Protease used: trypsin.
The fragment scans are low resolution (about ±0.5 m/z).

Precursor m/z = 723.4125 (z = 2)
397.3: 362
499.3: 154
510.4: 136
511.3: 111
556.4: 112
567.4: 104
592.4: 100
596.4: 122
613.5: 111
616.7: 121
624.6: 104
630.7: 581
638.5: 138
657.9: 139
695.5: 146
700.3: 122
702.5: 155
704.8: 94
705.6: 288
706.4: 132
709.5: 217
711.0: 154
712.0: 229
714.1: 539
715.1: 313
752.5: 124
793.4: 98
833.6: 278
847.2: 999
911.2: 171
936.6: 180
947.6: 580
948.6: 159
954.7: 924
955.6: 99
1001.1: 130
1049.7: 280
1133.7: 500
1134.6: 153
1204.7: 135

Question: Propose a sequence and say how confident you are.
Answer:
  VAAAWNLPLISYK, almost certain, 99%

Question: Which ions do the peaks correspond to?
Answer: {"y3": 397.3, "y4": 510.4, "y7": 833.6, "y8": 947.6, "y9": 1133.7, "y9 2+": 567.4, "y10": 1204.7, "y11 2+": 638.5, "b5": 499.3, "b9": 936.6, "b10": 1049.7, "y6-H2O": 702.5, "b6-NH3": 596.4, "b7-NH3": 709.5, "prec-H2O 2+": 714.1, "y8 isotope": 948.6, "y9 isotope": 1134.6}

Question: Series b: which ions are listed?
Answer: b5, b9 and b10.